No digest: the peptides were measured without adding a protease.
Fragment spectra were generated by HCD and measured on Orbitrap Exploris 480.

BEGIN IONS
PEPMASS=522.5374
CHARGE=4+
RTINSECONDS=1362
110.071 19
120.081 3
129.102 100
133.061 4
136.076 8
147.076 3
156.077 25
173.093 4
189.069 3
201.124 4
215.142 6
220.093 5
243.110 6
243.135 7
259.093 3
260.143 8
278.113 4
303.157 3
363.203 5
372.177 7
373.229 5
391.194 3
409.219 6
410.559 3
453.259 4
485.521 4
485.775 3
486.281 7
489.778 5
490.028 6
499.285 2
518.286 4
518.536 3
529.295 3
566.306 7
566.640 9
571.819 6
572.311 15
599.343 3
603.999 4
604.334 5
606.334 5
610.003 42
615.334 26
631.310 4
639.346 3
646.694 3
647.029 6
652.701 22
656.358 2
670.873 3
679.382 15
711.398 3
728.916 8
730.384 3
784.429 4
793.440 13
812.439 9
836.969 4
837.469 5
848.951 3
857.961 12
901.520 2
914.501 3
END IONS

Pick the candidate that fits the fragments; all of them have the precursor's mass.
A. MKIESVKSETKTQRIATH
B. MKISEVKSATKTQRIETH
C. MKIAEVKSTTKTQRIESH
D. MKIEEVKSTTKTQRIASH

(D)

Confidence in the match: very high, 99%
Peak identities:
610.003: y16³⁺
615.334: y11²⁺
156.077: y1
652.701: y17³⁺
110.071: H immonium
572.311: y15³⁺
679.382: y12²⁺
793.440: y14²⁺
857.961: y15²⁺
812.439: y7
260.143: b2
728.916: y13²⁺
486.281: y13³⁺
566.306: y5-NH3
372.177: internal IEE
243.135: internal IE
490.028: y17⁴⁺ isotope
571.819: y10²⁺
215.142: internal IE-CO
409.219: y4-H2O
243.110: y2
489.778: y17⁴⁺
606.334: y11-H2O²⁺
373.229: b3
453.259: y12³⁺
518.286: precursor-NH3⁴⁺
631.310: b5
784.429: y14-H2O²⁺
711.398: y6
730.384: b6
914.501: y16²⁺
529.295: y14³⁺
410.559: y11³⁺
518.536: precursor-NH3⁴⁺ isotope
848.951: y15-H2O²⁺
670.873: y12-NH3²⁺
259.093: internal EE